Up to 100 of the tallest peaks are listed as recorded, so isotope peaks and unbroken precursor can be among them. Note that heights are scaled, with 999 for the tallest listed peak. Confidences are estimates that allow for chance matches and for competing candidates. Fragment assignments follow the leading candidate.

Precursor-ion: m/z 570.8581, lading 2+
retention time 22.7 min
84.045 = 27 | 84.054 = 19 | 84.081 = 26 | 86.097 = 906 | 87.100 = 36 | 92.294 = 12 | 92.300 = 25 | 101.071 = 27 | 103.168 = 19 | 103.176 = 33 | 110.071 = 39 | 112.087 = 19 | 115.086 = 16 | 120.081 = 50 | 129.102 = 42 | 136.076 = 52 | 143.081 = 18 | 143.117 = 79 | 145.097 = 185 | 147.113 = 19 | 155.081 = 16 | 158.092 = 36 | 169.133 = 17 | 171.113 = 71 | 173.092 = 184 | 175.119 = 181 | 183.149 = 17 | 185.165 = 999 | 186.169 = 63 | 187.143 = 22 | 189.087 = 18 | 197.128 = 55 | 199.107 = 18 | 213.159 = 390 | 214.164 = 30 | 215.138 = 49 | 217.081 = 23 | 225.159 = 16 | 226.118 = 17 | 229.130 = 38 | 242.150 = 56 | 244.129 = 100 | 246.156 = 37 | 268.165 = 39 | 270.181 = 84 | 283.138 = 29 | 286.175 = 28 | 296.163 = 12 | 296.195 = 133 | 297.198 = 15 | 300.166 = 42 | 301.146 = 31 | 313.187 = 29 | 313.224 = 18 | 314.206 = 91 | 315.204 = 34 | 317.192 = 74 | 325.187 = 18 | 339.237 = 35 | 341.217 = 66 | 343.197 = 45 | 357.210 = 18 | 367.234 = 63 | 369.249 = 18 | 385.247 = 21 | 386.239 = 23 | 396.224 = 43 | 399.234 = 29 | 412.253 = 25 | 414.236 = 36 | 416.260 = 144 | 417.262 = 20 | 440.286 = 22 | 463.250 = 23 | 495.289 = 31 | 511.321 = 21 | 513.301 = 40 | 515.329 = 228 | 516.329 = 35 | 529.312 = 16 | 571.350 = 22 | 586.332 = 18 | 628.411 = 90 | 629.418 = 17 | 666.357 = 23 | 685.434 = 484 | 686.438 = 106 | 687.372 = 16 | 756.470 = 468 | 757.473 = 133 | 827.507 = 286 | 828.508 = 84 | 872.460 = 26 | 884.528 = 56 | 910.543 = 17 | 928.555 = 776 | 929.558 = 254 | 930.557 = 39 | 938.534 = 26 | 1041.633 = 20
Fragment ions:
y1 +R: 175.119
y2 +A: 246.156
y3 +A: 317.192
y4 +V: 416.260
y5 +V: 515.329
y6 +L: 628.411
y7 +G: 685.434
y8 +A: 756.470
y9 +A: 827.507
y10 +T: 928.555
y11 +I: 1041.633
b2 +VI: 213.159
b3 +T: 314.206
b4 +A: 385.247
b6 +AG: 513.301
y1-NH3: 158.092
y2-NH3: 229.130
y3-NH3: 300.166
y4-NH3: 399.234
y10-H2O: 910.543
b3-H2O: 296.195
b4-H2O: 367.234
b6-H2O: 495.289
a2: 185.165
internal-AA-CO: 115.086
internal-AA: 143.081
internal-TA-CO: 145.097
internal-TA-H2O: 155.081
internal-TA: 173.092
internal-IT-CO: 187.143
internal-IT-H2O: 197.128
internal-IT: 215.138
internal-TAA-H2O: 226.118
internal-AGL: 242.150
internal-TAA: 244.129
internal-ITA-H2O: 268.165
internal-ITA: 286.175
internal-AAGL: 313.187
internal-AGLV: 341.217
internal-ITAA: 357.210
internal-GLVV: 369.249
imm L/I: 86.097
imm R-NH3: 112.087
imm L/I iso1: 87.100
a2 iso1: 186.169
b2 iso1: 214.164
b3-H2O iso1: 297.198
y4 iso1: 417.262
y5 iso1: 516.329
y6 iso1: 629.418
y7 iso1: 686.438
y8 iso1: 757.473
y9 iso1: 828.508
y10 iso1: 929.558
y10 iso2: 930.557
Sequence: VITAAGLVVAAR
Chance of being right: 99%
Next best: -
Mods: none; Monoisotopic mass: 1139.7026 Da; Mass error: -0.9 ppm; Share of listed intensity explained: 85%; Bonds covered: 11 of 11; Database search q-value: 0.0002; Measured neutral mass: 1139.702 Da
Probably co-isolated: GLVNATGPWVK/2 at m/z 571.32, with y1 147.113, b2 171.113, b3 270.181, y4 529.312, y5 586.332, y8 872.460

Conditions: Digest: trypsin. The fragments were produced by HCD.